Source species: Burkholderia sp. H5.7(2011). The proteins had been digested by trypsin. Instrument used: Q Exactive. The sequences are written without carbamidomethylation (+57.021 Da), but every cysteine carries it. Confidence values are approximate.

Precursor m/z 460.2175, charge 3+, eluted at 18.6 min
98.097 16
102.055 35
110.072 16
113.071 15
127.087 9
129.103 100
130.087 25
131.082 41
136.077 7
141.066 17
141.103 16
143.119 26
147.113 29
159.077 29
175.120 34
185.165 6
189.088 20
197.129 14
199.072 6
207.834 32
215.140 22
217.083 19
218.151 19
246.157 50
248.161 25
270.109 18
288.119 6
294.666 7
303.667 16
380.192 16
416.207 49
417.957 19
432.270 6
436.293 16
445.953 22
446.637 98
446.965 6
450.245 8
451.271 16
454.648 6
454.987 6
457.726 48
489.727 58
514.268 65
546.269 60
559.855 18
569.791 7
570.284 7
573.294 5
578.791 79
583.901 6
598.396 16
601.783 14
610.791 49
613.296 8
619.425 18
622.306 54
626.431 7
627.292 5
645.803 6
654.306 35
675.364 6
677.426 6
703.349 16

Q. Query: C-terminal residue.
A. That is arginine (R).

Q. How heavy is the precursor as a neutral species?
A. 1377.631 Da, i.e. (m/z − 1.00728) × 3.

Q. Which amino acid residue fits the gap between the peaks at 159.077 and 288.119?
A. Between the peaks lies a gap of 129.042, matching glutamate (E), for which the residue mass is 129.043.

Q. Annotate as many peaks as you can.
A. 102.06: imm. E; 131.08: a(2); 141.07: b(2)-H2O; 159.08: b(2); 175.12: y(1); 246.16: y(2); 270.11: b(3)-H2O; 288.12: b(3); 294.67: y(5)^2+; 416.21: y(8)^2+; 457.73: y(9)-CH4SO^2+; 489.73: y(9)^2+; 514.27: y(10)-CH4SO^2+; 546.27: y(10)^2+; 578.79: y(11)-CH4SO^2+; 601.78: y(11)-H2O^2+; 610.79: y(11)^2+; 622.31: y(12)-CH4SO^2+; 654.31: y(12)^2+

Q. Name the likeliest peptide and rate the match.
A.
* ASELM[+15.9949]GGERGEAR (almost certain, 99%)

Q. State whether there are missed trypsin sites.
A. 1, namely after R9.

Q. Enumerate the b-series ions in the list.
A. b2 and b3.

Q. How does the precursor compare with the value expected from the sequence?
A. Error 0.0 ppm vs. calculated m/z 460.2175.